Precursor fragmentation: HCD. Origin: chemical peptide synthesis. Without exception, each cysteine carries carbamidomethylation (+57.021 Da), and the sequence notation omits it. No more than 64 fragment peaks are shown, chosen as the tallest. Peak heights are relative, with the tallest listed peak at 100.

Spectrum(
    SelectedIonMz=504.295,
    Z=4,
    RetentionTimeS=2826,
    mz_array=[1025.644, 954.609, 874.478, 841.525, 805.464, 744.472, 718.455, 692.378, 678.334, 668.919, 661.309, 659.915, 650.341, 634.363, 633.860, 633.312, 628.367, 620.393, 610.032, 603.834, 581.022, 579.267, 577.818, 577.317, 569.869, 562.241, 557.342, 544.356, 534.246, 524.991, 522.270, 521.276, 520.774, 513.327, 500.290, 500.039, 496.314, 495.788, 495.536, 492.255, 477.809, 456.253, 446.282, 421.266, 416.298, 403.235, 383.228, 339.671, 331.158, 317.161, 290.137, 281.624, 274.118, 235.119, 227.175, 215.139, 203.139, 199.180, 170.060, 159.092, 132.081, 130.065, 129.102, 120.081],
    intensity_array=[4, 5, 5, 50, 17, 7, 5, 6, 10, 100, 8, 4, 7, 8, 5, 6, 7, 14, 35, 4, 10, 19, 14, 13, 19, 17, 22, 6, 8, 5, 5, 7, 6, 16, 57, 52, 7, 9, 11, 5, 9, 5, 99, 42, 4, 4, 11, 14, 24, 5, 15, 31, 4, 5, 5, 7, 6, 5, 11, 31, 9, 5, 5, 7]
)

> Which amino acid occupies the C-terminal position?
R (arginine).

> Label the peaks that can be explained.
416.298 → y(3)
544.356 → y(4)
744.472 → y(6)
841.525 → y(7)
421.266 → y(7)++
954.609 → y(8)
477.809 → y(8)++
1025.644 → y(9)
513.327 → y(9)++
569.869 → y(10)++
620.393 → y(11)++
668.919 → y(12)++
446.282 → y(12)+++
718.455 → y(13)++
524.991 → y(14)+++
557.342 → y(15)+++
581.022 → y(16)+++
610.032 → y(17)+++
274.118 → b(2)
579.267 → b(5)
290.137 → b(5)++
678.334 → b(6)
339.671 → b(6)++
659.915 → y(12)-H2O++
317.161 → a(3)
650.341 → a(6)
500.039 → precursor-NH3++++
215.139 → internal TL
235.119 → internal PH
383.228 → internal PTLA
496.314 → internal PTLAL
159.092 → immonium W
500.290 → precursor-NH3++++ isotope

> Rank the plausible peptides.
WSAPHVPTLALPSLQKLR
Reliability: 99%

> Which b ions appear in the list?
b2, b5 and b6.

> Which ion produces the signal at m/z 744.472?
Ion: y(6). m/z: 744.472. Corresponds to the last 6 residues (SLQKLR), charge 1+.

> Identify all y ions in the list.
y3, y4, y6, y7, y8, y9, y10, y11, y12, y13, y14, y15, y16 and y17.

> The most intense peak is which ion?
The identity of the m/z 668.919 peak is y(12)++: the last 12 residues (PTLALPSLQKLR), charge 2+.